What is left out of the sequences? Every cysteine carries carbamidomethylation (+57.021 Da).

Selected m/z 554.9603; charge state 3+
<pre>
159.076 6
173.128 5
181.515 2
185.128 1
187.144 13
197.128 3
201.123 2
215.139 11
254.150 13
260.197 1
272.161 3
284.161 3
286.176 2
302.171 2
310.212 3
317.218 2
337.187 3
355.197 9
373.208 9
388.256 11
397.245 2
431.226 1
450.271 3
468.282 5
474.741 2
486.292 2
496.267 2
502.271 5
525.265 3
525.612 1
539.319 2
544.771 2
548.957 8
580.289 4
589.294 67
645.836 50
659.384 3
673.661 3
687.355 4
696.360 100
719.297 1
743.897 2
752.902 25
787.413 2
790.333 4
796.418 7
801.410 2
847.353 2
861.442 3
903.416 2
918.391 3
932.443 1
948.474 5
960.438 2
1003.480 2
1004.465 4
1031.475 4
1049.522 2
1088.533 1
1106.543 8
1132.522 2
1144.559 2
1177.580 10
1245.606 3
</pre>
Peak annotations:
- 696.360: y14++
- 589.294: y12++
- 645.836: y13++
- 752.902: y15++
- 187.144: int IT-CO
- 254.150: b3-H2O
- 388.256: y4
- 215.139: int IT
- 1177.580: y12
- 373.208: b4
- 355.197: b4-H2O
- 548.957: parent-H2O+++
- 1106.543: y11
- 796.418: y16++
- 159.076: b2
- 468.282: b5-H2O
- 502.271: y15+++
- 948.474: y9
- 173.128: int SI-CO
- 687.355: y14-H2O++
- 580.289: y12-H2O++
- 659.384: y6
- 525.265: y10++
- 284.161: int SIT-H2O
- 197.128: int IT-H2O
- 861.442: y8
- 272.161: b3
- 474.741: y9++
- 201.123: int SI
- 302.171: int SIT
- 286.176: int TLA
- 1049.522: y10
- 743.897: y15-H2O++
- 486.292: b5
- 317.218: y3
- 539.319: b6-H2O
- 787.413: y16-H2O++
- 544.771: y11-H2O++
- 1088.533: y11-H2O
- 260.197: y2
- 431.226: y8++
- 185.128: int LA
Interpretation: ASITLAGTSSDRDAGIK (confidence 0.99)
Calculated monoisotopic mass: 1661.8584 Da | Precursor error: +0.4 ppm | Bond coverage: 13 of 16 | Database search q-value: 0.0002 | Neutral mass: 1661.859 Da

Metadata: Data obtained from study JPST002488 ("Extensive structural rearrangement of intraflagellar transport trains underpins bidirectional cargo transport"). Species: Chlamydomonas reinhardtii. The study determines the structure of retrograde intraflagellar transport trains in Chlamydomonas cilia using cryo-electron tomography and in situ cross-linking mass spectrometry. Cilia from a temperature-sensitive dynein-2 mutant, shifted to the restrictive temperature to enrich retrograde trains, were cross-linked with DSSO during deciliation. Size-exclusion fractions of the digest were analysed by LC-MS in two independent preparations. Recorded for this sample: strain: CC-4422 (dhc1b-3, mt+); genotype: dhc1b-3 temperature-sensitive dynein-2 heavy chain mutant; material: cilia; treatment: 34 °C for 10 hours, in situ DSSO cross-linking; medium: Tris-acetate-phosphate (TAP); extract: DSSO cross-linked peptides, size exclusion chromatography fraction; fraction: SEC C4. Enzyme: trypsin. Instrument used: Orbitrap Eclipse.